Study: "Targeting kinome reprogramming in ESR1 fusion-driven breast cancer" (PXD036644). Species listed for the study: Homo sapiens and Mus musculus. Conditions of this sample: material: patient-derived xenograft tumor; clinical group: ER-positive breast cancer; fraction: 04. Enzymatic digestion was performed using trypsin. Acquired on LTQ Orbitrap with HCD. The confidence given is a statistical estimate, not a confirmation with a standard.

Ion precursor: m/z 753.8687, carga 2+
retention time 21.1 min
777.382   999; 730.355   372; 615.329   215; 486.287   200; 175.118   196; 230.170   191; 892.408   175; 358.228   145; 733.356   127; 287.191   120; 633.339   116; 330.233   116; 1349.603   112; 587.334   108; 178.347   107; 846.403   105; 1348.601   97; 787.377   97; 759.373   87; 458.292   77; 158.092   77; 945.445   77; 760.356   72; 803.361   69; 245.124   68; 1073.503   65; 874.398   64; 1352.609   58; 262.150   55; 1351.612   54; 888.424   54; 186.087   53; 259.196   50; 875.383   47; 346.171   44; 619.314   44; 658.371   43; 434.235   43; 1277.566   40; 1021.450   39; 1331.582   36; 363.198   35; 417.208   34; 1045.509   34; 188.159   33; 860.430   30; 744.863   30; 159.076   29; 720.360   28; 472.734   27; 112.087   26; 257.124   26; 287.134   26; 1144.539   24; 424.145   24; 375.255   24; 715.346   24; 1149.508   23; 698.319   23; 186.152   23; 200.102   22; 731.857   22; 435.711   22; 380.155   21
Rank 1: [+229.1629]-GAQEN[+0.9840]GTGQATSR
P(correct): 0.99
Modified residues: a TMT 6/10/11-plex tag on the N-terminus and deamidation on N5
Chemical formula: C56[13C]4H100N19[15N]O25
Matched intensity: 78%
Backbone bonds with an ion: 12 of 12
Ion assignments:
175.118,y(1)+
262.150,y(2)+
363.198,y(3)+
434.235,y(4)+
619.314,y(6)+
720.360,y(7)+
777.382,y(8)+
892.408,y(9)+
1021.450,y(10)+
1149.508,y(11)+
287.191,b(1)+
358.228,b(2)+
486.287,b(3)+
615.329,b(4)+
730.355,b(5)+
787.377,b(6)+
888.424,b(7)+
945.445,b(8)+
1073.503,b(9)+
1144.539,b(10)+
158.092,y(1)-NH3+
245.124,y(2)-NH3+
346.171,y(3)-NH3+
417.208,y(4)-NH3+
759.373,y(8)-H2O+
760.356,y(8)-NH3+
874.398,y(9)-H2O+
875.383,y(9)-NH3+
259.196,a(1)+
330.233,a(2)+
458.292,a(3)+
587.334,a(4)+
860.430,a(7)+
1045.509,a(9)+
744.863,precursor-H2O++
159.076,GT internal
186.087,GQ internal
200.102,AQ internal
257.124,GQA internal
287.134,TGQ internal
112.087,imm(R-NH3)
230.170,intact tag